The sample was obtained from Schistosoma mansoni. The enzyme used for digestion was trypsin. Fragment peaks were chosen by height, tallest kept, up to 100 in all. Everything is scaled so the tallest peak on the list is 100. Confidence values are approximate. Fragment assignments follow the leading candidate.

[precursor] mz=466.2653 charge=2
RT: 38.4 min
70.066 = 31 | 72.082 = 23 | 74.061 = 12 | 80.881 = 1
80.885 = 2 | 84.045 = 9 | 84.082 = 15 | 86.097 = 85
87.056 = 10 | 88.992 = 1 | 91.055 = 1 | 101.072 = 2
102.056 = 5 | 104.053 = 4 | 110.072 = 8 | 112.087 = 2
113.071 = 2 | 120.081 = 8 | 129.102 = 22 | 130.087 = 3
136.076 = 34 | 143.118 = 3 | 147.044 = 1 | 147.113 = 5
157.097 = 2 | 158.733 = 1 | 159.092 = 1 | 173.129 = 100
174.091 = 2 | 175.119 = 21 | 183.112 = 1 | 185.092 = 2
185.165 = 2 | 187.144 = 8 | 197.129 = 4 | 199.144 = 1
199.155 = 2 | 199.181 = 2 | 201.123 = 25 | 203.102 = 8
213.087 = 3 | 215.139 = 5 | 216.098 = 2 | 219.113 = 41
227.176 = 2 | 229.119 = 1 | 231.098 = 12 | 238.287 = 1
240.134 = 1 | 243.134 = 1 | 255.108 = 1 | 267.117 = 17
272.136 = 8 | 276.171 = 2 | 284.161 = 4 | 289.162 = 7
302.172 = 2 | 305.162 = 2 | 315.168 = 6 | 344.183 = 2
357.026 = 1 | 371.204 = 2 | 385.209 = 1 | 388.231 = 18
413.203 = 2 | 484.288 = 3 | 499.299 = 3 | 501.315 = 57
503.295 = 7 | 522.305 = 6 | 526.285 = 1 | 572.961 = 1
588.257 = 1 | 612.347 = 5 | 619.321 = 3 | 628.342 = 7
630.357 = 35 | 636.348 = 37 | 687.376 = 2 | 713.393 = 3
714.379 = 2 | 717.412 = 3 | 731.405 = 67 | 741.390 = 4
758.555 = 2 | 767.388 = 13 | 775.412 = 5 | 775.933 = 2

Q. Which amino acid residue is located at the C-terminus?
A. R = arginine.

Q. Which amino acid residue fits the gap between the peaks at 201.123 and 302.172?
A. The two peaks differ by 101.049; this matches threonine (T), residue mass 101.048.

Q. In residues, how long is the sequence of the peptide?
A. It has 8 residues.

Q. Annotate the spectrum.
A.
* 175.12 = y1 +R
* 289.16 = y2 +N
* 388.23 = y3 +V
* 501.32 = y4 +L
* 630.36 = y5 +E
* 731.41 = y6 +T
* 201.12 = b2 +SL
* 302.17 = b3 +T
* 272.14 = y2-NH3
* 371.20 = y3-NH3
* 484.29 = y4-NH3
* 612.35 = y5-H2O
* 713.39 = y6-H2O
* 714.38 = y6-NH3
* 183.11 = b2-H2O
* 284.16 = b3-H2O
* 413.20 = b4-H2O
* 526.29 = b5-H2O
* 173.13 = a2
* 187.14 = internal LT-CO
* 197.13 = internal LT-H2O
* 203.10 = internal TE-CO
* 213.09 = internal TE-H2O
* 215.14 = internal LT
* 231.10 = internal TE
* 243.13 = internal EL
* 344.18 = internal LTE
* 72.08 = V immonium
* 74.06 = T immonium
* 84.05 = E-H2O immonium
* 86.10 = L/I immonium
* 87.06 = N immonium
* 102.06 = E immonium
* 112.09 = R-NH3 immonium

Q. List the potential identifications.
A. SLTELVNR
Confidence in the match: 99%

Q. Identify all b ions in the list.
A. b2 and b3.

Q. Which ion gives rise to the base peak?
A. That's a2 at m/z 173.129, in other words the first 2 residues (SL), charge 1+, minus CO.

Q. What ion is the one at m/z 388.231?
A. m/z 388.231 is assigned as y3, that is, the last 3 residues (VNR), charge 1+.

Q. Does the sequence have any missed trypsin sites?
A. Zero.